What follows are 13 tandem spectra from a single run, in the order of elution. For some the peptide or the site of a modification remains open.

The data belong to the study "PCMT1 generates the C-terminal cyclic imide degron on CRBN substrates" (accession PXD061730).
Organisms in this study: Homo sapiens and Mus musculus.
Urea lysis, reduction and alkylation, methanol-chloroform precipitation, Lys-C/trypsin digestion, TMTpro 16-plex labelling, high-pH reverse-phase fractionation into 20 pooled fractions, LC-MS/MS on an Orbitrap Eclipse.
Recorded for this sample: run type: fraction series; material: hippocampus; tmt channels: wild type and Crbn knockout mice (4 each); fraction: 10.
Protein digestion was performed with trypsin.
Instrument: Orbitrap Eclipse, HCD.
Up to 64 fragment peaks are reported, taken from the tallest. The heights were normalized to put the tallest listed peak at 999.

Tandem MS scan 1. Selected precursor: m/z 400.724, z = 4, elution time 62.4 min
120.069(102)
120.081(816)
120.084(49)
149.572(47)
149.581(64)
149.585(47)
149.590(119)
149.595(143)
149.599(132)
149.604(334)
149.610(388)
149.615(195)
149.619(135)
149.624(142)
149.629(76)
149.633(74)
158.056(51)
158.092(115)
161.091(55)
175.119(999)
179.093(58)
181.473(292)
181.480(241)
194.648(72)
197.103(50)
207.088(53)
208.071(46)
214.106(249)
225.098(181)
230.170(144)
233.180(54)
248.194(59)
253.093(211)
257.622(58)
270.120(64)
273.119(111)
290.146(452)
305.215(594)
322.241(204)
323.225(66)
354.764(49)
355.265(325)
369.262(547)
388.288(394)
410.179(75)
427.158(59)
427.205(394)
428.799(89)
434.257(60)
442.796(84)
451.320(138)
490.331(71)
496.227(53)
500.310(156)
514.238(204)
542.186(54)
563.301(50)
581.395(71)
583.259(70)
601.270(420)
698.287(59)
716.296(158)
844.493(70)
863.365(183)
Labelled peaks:
y1 +R	175.119
y2 +D	290.146
y3 +H	427.205
y3++	214.106
y4 +S	514.238
y4++	257.622
y5 +S	601.270
y6 +D	716.296
y7 +F	863.365
b1++ +(+304.21)-K(+304.21)	369.262
b2++ +F	442.796
b3++ +D	500.310
y1-NH3	158.092
y2-NH3	273.119
y3-NH3	410.179
y4-H2O	496.227
y5-H2O	583.259
y6-H2O	698.287
int(SH-CO)	197.103
int(SH-H2O)	207.088
int(SH)	225.098
int(HD)	253.093
int(DSSH)	427.158
immonium F	120.081
tag ion	305.215
Peptide call: (+304.21)-K(+304.21)FDSSHDR (99%)
Elemental formula: C57[13C]14H112N16[15N]4O21
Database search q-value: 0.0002

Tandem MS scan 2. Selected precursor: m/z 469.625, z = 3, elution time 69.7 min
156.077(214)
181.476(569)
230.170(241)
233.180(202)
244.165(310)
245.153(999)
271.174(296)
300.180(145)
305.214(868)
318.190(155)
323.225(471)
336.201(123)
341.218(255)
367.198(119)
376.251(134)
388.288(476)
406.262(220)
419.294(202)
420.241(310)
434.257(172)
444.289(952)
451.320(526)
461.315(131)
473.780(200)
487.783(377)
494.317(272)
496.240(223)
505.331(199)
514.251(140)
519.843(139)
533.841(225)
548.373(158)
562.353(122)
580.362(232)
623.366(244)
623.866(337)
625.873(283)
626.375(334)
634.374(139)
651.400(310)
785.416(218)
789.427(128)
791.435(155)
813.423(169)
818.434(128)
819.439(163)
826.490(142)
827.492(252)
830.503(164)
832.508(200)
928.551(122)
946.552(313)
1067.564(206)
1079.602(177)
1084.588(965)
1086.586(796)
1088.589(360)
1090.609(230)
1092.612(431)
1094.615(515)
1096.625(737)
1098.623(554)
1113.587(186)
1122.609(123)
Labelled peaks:
y1 +K(+304.21)	451.320
y2 +E	580.362
y3 +A	651.400
y6 +PPT	946.552
y6++	473.780
b1 +(+304.21)-R	461.315
y2-H2O	562.353
y3-NH3	634.374
b2-NH3++	271.174
tag ion	305.214
Peptide call: (+304.21)-RPPTAEK(+304.21) (90%)
Elemental formula: C50[13C]14H109N13[15N]4O17
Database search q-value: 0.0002

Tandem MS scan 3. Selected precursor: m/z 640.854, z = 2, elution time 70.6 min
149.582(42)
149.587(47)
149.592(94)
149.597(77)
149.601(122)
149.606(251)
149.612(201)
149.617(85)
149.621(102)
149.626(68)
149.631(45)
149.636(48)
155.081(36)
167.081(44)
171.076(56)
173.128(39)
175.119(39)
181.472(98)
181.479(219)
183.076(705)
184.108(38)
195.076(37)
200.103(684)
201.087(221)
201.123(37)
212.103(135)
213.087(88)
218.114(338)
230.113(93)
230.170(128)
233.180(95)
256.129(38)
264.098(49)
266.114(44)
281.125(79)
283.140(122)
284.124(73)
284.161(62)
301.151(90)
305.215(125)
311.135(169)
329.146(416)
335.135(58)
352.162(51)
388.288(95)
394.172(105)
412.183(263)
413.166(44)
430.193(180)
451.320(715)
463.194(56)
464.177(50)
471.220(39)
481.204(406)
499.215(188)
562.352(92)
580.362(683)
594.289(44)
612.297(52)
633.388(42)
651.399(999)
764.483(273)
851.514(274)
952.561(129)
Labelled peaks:
y1 +K(+304.21)	451.320
y2 +E	580.362
y3 +A	651.399
y4 +L	764.483
y5 +S	851.514
y6 +T	952.561
b2 +(+42.01)-SA	201.087
b3 +Q	329.146
b4 +T	430.193
y2-H2O	562.352
y3-H2O	633.388
b2-H2O	183.076
b3-H2O	311.135
b4-H2O	412.183
b4-NH3	413.166
b5-H2O	499.215
b6-H2O	612.297
a3	301.151
int(SL-CO)	173.128
int(AQ)	200.103
int(SL)	201.123
int(QT-H2O)	212.103
int(QT)	230.113
tag ion	305.215
Peptide call: (+42.01)-SAQTSLAEK(+304.21) (99%)
Elemental formula: C48[13C]7H94N12[15N]2O20
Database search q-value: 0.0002

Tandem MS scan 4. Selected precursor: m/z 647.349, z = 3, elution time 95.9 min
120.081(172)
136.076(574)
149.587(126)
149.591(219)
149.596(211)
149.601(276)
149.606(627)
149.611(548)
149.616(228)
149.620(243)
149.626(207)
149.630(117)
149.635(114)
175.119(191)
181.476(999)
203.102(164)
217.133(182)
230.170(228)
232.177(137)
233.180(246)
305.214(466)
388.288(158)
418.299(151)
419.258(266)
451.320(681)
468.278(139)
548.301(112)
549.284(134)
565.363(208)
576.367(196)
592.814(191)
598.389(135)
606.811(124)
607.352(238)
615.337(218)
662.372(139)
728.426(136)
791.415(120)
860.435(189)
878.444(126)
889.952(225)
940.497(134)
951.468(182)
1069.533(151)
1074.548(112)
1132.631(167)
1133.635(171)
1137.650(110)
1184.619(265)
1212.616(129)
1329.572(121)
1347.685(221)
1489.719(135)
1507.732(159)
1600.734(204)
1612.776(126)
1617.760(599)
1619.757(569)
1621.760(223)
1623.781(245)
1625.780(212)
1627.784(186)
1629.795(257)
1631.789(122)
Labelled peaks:
y1 +K(+304.21)	451.320
y2 +N	565.363
y3 +Y	728.426
b1 +(+304.21)-Y	468.278
b7	1212.616
b7++	606.811
b9 +YN	1489.719
b2-NH3	607.352
b5-NH3	951.468
a7	1184.619
immonium F	120.081
immonium Y	136.076
tag ion	305.214
Peptide call: (+304.21)-YRPSC(+57.02)PFYNK(+304.21) (90%)
Elemental formula: C77[13C]14H136N18[15N]4O22S
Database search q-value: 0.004

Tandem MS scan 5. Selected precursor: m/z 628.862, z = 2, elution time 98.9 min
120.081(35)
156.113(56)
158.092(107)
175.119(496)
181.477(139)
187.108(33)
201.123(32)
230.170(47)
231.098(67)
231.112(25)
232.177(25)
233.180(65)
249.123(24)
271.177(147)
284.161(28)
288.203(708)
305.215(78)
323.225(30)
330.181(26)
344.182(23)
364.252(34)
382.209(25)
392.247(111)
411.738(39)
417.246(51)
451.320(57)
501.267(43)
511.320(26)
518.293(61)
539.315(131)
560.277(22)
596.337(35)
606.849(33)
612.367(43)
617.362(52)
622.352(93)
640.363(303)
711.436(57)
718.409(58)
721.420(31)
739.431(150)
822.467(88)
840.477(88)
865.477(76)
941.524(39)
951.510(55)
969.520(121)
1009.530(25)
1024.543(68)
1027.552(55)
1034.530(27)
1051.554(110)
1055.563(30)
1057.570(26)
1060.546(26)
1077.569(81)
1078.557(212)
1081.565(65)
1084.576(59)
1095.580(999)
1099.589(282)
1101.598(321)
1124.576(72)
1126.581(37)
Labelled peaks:
y1 +R	175.119
y2 +L	288.203
y3 +E	417.246
y4 +T	518.293
y5 +V	617.362
y6 +T	718.409
y7 +F	865.477
b1 +(+304.21)-S	392.247
b2 +F	539.315
b3 +T	640.363
b4 +V	739.431
b5 +T	840.477
b6 +E	969.520
y1-NH3	158.092
y2-NH3	271.177
y4-NH3	501.267
b3-H2O	622.352
b4-H2O	721.420
b5-H2O	822.467
b6-H2O	951.510
a1	364.252
a2	511.320
a3	612.367
a4	711.436
a6	941.524
int(TV)	201.123
int(TE)	231.098
int(FT-H2O)	231.112
int(FT)	249.123
int(TEL)	344.182
immonium F	120.081
tag ion	305.215
Peptide call: (+304.21)-SFTVTELR (99%)
Elemental formula: C50[13C]7H94N12[15N]2O17
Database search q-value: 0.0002

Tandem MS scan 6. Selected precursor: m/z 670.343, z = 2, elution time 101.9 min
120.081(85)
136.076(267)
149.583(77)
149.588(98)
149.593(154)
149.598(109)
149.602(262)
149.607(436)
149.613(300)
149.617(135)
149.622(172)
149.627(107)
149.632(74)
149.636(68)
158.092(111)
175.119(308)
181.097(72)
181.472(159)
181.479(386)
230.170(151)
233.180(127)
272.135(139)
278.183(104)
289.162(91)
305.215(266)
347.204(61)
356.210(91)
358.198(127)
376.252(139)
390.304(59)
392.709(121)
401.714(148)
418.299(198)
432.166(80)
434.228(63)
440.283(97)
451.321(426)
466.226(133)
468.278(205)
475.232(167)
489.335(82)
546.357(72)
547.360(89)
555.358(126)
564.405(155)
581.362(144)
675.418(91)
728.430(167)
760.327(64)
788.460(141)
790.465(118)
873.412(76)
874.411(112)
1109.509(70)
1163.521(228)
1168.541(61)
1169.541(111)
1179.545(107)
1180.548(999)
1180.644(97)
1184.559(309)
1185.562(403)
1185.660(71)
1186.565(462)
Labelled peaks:
y1 +R	175.119
y2 +N	289.162
b1 +(+304.21)-Y	468.278
b2 +L	581.362
b3 +F	728.430
y1-NH3	158.092
y2-NH3	272.135
y3-NH3	432.166
a1	440.283
immonium F	120.081
immonium Y	136.076
tag ion	305.215
Peptide call: (+304.21)-YLFYC(+57.02)NR (95%)
Elemental formula: C56[13C]7H91N13[15N]2O15S
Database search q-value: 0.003

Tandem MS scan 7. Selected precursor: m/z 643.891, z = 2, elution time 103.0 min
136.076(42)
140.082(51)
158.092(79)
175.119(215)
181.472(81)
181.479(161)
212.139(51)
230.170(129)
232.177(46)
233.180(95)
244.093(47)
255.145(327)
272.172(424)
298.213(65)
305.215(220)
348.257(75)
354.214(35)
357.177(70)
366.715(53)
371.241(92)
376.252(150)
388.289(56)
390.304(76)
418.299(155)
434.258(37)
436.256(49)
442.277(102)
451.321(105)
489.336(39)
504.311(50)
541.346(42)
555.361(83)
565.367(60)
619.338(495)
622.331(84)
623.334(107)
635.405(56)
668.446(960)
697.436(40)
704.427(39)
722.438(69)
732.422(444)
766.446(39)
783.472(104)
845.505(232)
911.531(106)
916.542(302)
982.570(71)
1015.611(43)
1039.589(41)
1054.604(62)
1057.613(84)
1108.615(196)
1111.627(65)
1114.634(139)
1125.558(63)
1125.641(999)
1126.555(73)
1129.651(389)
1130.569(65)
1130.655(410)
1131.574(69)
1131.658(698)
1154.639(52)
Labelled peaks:
y1 +R	175.119
y2 +P	272.172
y3 +V	371.241
y4 +A	442.277
y5 +L	555.361
y6 +L	668.446
y7 +D	783.472
y8 +Q	911.531
b1 +(+304.21)-A	376.252
b2 +Q	504.311
b3 +D	619.338
b4 +L	732.422
b5 +L	845.505
b6 +A	916.542
b7 +V	1015.611
y1-NH3	158.092
y2-NH3	255.145
y3-NH3	354.214
y7-NH3	766.446
a1	348.257
a4	704.427
int(QD)	244.093
int(LLA)	298.213
int(QDL)	357.177
tag ion	305.215
Peptide call: (+304.21)-AQDLLAVPR (99%)
Elemental formula: C51[13C]7H100N14[15N]2O16
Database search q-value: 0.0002

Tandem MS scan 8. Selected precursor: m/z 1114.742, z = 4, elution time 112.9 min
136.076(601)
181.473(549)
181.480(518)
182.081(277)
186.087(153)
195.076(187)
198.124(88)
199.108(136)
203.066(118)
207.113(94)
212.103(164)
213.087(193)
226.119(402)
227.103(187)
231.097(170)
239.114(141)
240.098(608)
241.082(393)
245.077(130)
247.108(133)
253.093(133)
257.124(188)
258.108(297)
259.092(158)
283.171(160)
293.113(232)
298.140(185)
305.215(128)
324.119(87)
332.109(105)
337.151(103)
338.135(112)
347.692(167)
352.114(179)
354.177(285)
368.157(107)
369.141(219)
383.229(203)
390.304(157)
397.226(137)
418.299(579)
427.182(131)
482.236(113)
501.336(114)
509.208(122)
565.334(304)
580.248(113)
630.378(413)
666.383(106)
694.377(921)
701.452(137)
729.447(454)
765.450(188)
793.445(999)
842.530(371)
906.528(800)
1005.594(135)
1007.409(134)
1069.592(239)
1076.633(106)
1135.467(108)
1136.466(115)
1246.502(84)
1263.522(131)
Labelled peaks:
y1 +Y	182.081
b1 +(+304.21)-L	418.299
b2 +M(+15.99)	565.334
b3 +E	694.377
b4 +V	793.445
b5 +L	906.528
b6 +Y	1069.592
y2-H2O	293.113
y21-NH3++	1263.522
b2-CH4SO	501.336
b3-CH4SO	630.378
b4-CH4SO	729.447
b5-CH4SO	842.530
b6-CH4SO	1005.594
b7-CH4SO	1076.633
a1	390.304
a3	666.383
a4	765.450
int(PEA)	298.140
int(SDE)	332.109
int(QQP)	354.177
int(EPEA)	427.182
int(QQPQ)	482.236
int(HDQQ)	509.208
immonium Y	136.076
tag ion	305.215
Peptide call: (+304.21)-LM(+15.99)EVLYASDEQEGQTEEPEAEEQAHDQQPQQQEEY (60%)

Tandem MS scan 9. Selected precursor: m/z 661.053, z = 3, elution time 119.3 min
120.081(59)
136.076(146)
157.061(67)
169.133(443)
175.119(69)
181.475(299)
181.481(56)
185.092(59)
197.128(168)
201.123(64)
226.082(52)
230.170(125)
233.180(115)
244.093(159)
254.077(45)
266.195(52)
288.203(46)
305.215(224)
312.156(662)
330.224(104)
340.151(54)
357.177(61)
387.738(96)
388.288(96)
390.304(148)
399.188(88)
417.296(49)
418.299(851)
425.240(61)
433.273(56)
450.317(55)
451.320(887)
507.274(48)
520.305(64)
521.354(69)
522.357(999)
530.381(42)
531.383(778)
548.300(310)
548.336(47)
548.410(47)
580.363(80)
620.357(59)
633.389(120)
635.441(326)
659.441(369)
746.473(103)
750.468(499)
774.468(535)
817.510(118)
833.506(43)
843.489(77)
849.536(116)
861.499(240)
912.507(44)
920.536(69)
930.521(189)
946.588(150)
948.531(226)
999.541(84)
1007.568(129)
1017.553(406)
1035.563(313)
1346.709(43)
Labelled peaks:
y1 +K(+304.21)	451.320
y2 +A	522.357
y3 +L	635.441
y4 +D	750.468
y5 +V	849.536
y6 +P	946.588
b1 +(+304.21)-L	418.299
b2 +L	531.383
b3 +Q	659.441
b4 +D	774.468
b5 +S	861.499
b6 +S	948.531
b7 +S	1035.563
b10 +PVD	1346.709
b5-H2O	843.489
b6-H2O	930.521
b7-H2O	1017.553
a1	390.304
a4	746.473
a5	833.506
a6	920.536
a7	1007.568
int(PV-CO)	169.133
int(SP)	185.092
int(PV)	197.128
int(QD)	244.093
int(PVD)	312.156
int(LQD)	357.177
int(SPVD)	399.188
int(PVDL)	425.240
tag ion	305.215
Peptide call: (+304.21)-LLQDSSSPVDLAK(+304.21) (99%)
Elemental formula: C75[13C]14H151N17[15N]4O28
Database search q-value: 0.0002

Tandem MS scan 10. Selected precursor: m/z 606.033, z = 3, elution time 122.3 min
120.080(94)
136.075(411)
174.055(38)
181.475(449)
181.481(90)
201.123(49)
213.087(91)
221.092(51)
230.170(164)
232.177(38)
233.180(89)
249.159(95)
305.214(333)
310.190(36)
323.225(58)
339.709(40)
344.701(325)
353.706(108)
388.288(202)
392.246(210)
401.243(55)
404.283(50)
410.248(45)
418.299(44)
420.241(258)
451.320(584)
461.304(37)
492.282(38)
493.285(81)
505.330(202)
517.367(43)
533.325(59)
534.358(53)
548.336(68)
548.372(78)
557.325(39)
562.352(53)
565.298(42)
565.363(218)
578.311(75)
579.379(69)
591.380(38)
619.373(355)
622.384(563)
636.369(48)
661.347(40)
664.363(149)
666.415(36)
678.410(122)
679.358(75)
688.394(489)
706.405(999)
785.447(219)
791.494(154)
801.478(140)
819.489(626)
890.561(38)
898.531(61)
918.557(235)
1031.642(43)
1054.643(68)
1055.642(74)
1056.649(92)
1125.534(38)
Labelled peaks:
y1 +K(+304.21)	451.320
y2 +N	565.363
y3 +G	622.384
y4 +Y	785.447
y5 +L	898.531
b1 +(+304.21)-S	392.246
b2 +L	505.330
b3 +N	619.373
b4 +S	706.405
b5 +L	819.489
b6 +V	918.557
b7 +L	1031.642
y2-NH3	548.336
b4-H2O	688.394
b5-H2O	801.478
a3	591.380
a4	678.410
a5	791.494
a6	890.561
int(SL)	201.123
int(YG)	221.092
immonium Y	136.075
tag ion	305.214
Peptide call: (+304.21)-SLNSLVLYGNK(+304.21) (99%)
Elemental formula: C70[13C]14H140N16[15N]4O23
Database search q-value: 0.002

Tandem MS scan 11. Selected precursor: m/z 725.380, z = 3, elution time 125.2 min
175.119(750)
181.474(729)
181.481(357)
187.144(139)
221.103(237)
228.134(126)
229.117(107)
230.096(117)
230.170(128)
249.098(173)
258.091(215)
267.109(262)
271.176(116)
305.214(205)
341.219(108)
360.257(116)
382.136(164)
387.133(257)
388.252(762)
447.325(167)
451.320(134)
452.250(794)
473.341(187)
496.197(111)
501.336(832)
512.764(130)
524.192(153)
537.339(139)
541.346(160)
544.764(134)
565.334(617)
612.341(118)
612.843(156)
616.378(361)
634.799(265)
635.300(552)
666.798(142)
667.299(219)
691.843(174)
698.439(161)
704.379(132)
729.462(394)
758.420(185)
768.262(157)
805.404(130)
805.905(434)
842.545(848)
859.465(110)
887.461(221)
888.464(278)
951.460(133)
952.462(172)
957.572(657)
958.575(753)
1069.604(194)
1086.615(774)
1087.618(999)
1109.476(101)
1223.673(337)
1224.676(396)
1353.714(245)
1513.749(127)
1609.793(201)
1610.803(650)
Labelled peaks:
y1 +R	175.119
y5	616.378
y6 +L	729.462
y7 +L	842.545
y8 +D	957.572
y9 +E	1086.615
y10 +H	1223.673
y10++	612.341
y13 +PC(+57.02)E	1609.793
y13++	805.404
b1 +(+304.21)-M(+15.99)	452.250
b2 +I	565.334
b5 +PC(+57.02)E	951.460
b6++ +H	544.764
b8++ +ED	666.798
y2-NH3	271.176
b2-CH4SO	501.336
b4-CH4SO	758.420
b5-CH4SO	887.461
a2	537.339
int(LLN)	341.219
int(HED)	382.136
int(PC(+57.02)E)	387.133
int(PC(+57.02)EH)	524.192
int(PC(+57.02)EHED)	768.262
tag ion	305.214
y10++ 13C	612.843
b8++ 13C	667.299
y8 13C	958.575
y9 13C	1087.618
y10 13C	1224.676
Peptide call: (+304.21)-M(+15.99)IPC(+57.02)EHEDLLNITLR (99%)
Elemental formula: C87[13C]7H157N23[15N]2O29S2
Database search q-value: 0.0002

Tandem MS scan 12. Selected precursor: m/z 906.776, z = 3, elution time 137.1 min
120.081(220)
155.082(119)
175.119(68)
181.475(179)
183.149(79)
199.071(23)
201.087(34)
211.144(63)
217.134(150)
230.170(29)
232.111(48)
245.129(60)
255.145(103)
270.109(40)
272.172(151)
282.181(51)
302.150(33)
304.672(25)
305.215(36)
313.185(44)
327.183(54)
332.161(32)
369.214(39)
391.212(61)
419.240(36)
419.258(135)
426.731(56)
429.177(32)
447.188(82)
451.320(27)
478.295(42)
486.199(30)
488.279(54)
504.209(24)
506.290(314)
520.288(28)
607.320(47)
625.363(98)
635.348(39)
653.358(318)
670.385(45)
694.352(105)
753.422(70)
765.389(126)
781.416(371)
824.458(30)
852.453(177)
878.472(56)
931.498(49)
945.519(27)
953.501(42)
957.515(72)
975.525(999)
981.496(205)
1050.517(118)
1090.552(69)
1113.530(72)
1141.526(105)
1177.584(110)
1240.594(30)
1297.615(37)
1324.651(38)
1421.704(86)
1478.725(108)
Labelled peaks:
y1 +R	175.119
y2 +P	272.172
y3 +F	419.240
y4 +T	520.288
y5 +S	607.320
y6 +S	694.352
y7 +A	765.389
y8 +L	878.472
y9 +P	975.525
y10 +D	1090.552
y11 +S	1177.584
y12 +F	1324.651
y13 +P	1421.704
y14 +G	1478.725
b1 +(+304.21)-N	419.258
b2 +S	506.290
b3 +F	653.358
b4 +Q	781.416
b5 +A	852.453
b6 +E	981.496
b7 +C(+57.02)	1141.526
b8 +V	1240.594
b9 +G	1297.615
y2-NH3	255.145
y9-H2O	957.515
b2-H2O	488.279
b3-H2O	635.348
a2	478.295
a3	625.363
a4	753.422
a5	824.458
a6	953.501
a7	1113.530
int(GP)	155.082
int(PL-CO)	183.149
int(AE)	201.087
int(PL)	211.144
int(PF-CO)	217.134
int(PF)	245.129
int(PLA)	282.181
int(GPF)	302.150
int(PFS)	332.161
int(PLAS)	369.214
int(PFSD)	447.188
immonium F	120.081
tag ion	305.215
Peptide call: (+304.21)-NSFQAEC(+57.02)VGPFSDPLASSTFPR (99%)
Elemental formula: C114[13C]7H181N29[15N]2O38S
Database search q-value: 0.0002

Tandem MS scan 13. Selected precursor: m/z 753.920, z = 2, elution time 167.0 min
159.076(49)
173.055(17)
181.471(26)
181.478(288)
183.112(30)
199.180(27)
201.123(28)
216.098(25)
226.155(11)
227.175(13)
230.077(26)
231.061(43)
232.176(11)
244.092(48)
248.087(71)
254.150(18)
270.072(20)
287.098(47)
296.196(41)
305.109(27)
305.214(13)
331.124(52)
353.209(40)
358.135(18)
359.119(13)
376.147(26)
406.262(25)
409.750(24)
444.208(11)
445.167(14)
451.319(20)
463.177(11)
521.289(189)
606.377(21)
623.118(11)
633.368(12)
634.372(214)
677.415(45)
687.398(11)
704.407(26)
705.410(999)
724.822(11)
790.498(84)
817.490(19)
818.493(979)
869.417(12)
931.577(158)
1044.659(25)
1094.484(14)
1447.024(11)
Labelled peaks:
y2 +DN	248.087
y3 +G	305.109
y4 +A	376.147
y5 +S	463.177
b1 +(+304.21)-T	406.262
b2 +D	521.289
b3 +L	634.372
b4 +A	705.410
b5 +L	818.493
b6 +I	931.577
b7 +L	1044.659
y2-H2O	230.077
y2-NH3	231.061
y3-H2O	287.098
y4-H2O	358.135
y4-NH3	359.119
y5-H2O	445.167
b4-H2O	687.398
a3	606.377
a4	677.415
a5	790.498
int(SA)	159.076
int(GD)	173.055
int(LS-H2O)	183.112
int(LI-CO)	199.180
int(LS)	201.123
int(SAG)	216.098
int(LI)	227.175
int(AGD)	244.092
int(SAGD)	331.124
tag ion	305.214
Peptide call: (+304.21)-TDLALILSAGDN (99%)
Elemental formula: C59[13C]7H112N14[15N]2O23
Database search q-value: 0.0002